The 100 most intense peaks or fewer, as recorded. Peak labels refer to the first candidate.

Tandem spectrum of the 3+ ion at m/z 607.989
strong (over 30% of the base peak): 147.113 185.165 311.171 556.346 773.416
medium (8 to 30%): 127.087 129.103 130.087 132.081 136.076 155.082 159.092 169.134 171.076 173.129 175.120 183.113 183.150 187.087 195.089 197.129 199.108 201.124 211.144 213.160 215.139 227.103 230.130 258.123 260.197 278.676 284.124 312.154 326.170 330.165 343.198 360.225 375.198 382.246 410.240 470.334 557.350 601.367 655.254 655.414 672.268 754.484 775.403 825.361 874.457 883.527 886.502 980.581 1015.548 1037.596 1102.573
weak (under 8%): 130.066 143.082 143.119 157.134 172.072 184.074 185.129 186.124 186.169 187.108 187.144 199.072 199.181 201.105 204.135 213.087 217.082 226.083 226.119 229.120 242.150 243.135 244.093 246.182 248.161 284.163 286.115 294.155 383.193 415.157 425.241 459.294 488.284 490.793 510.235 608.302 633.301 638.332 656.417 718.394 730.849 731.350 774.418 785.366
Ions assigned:
mz,ion
147.113,y1 +K
246.182,y2 +V
360.225,y3 +N
459.294,y4 +V
556.346,y5 +P
278.676,y5 2+
655.414,y6 +V
754.484,y7 +V
883.527,y8 +E
980.581,y9 +P
490.793,y9 2+
1037.596,y10 +G
718.394,y14 2+
258.123,b2 +AW
672.268,b6
785.366,b7 +I
129.103,y1-H2O
130.087,y1-NH3
343.198,y3-NH3
655.254,b6-NH3
825.361,b8-NH3
230.130,a2
284.124,internal GPE
286.115,internal NGN
311.171,internal PVN
326.170,internal PEV
383.193,internal GPEV
410.240,internal VPVN
415.157,internal ENGN
425.241,internal PEVV
159.092,immonium W
557.350,y5 isotope
656.417,y6 isotope
First choice: AWENGNIGPEVVPVNVK, probability 99%
Modified residues: none | Matched intensity: 46% | Backbone bonds with an ion: 13 of 16 | Protein's organism: Caenorhabditis elegans | Order not shown by the fragments: A1-W2, N4-N6
Probably mixed in: LSELGDLLAER (2+), giving y1 175.120, b2 201.124, b3 330.165, y3 375.198, y4 488.284, y5 601.367, y7 773.416, y8 886.502, y9 1015.548, y10 1102.573

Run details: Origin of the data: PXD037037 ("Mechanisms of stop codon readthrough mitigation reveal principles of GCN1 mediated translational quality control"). Species in the dataset: Caenorhabditis elegans and Homo sapiens. The proteins underwent trypsin digestion. Data were collected with HCD fragmentation on Q Exactive HF.